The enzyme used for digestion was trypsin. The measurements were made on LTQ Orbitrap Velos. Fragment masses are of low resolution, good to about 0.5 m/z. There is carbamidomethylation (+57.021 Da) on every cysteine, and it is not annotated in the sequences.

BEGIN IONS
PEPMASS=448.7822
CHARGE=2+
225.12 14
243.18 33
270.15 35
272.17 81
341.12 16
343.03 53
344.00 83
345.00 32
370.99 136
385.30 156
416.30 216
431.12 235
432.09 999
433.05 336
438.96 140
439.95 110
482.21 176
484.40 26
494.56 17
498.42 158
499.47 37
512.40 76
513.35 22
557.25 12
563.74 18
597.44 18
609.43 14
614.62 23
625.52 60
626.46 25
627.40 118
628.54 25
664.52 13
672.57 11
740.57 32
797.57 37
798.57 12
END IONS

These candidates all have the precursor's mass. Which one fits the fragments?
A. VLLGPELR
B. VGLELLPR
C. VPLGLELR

(B)

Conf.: 0.99
Labelled peaks: 272.17 (y2) | 385.30 (y3) | 498.42 (y4) | 627.40 (y5) | 740.57 (y6) | 370.99 (y6++) | 797.57 (y7) | 270.15 (b3) | 512.40 (b5) | 625.52 (b6) | 609.43 (y5-H2O) | 484.40 (a5) | 499.47 (y4 M+1) | 513.35 (b5 M+1) | 626.46 (b6 M+1) | 628.54 (y5 M+1) | 798.57 (y7 M+1)